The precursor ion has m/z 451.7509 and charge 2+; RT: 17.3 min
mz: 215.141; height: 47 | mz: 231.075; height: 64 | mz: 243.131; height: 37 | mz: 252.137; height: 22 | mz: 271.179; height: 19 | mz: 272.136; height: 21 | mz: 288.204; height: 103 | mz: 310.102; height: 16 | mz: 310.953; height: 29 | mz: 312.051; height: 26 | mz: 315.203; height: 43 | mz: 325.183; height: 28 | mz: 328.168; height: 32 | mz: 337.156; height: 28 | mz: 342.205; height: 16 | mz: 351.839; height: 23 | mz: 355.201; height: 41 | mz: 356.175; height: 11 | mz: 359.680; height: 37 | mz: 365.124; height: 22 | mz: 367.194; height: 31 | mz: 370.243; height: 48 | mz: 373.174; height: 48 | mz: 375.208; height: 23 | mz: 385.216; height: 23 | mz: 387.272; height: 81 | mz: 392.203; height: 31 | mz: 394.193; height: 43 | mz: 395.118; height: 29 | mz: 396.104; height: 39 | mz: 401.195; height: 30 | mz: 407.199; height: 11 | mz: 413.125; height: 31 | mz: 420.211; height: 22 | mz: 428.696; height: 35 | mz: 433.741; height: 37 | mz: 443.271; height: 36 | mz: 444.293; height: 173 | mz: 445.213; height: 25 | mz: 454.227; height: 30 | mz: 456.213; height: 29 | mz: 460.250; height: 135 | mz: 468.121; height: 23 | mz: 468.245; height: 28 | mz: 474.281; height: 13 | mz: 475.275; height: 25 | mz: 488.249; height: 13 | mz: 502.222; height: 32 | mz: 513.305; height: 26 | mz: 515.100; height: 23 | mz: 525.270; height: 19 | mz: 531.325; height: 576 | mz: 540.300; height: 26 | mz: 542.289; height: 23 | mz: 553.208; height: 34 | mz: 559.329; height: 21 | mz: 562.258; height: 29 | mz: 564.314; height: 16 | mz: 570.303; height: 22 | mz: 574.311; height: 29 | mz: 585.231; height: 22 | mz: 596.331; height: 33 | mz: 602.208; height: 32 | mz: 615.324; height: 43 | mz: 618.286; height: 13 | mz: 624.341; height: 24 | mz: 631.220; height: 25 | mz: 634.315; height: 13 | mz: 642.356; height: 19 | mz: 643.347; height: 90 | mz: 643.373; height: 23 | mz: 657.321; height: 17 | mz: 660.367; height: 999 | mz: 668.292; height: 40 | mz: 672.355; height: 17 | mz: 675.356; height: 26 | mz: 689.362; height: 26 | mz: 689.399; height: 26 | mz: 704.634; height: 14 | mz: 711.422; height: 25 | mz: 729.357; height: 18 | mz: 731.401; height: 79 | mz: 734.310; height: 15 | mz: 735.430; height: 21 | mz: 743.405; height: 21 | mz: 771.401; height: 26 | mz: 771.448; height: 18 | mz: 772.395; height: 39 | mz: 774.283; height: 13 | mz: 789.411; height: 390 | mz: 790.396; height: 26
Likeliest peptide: LEESGVIR (99%)
Chemical formula: C38H67N11O14
Error: +0.4 ppm
Explained intensity: 55%
Cleavages seen: 6 of 7
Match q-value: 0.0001
Neutral mass: 901.487 Da
Fragment ions: 660.367: y6+ | 531.325: y5+ | 789.411: y7+ | 444.293: y4+ | 288.204: y2+ | 643.347: y6-NH3+ | 387.272: y3+ | 370.243: y3-NH3+ | 373.174: int(ESGV) | 215.141: a2+ | 243.131: b2+ | 771.401: y7-H2O+ | 271.179: y2-NH3+ | 642.356: y6-H2O+

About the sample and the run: Sample species: Brucella abortus. The sample: material: cell lysate; extract: Strep-tag affinity pull-down of MpcA (MagStrep XT beads). Proteins were digested with trypsin. MS instrument: timsTOF Pro.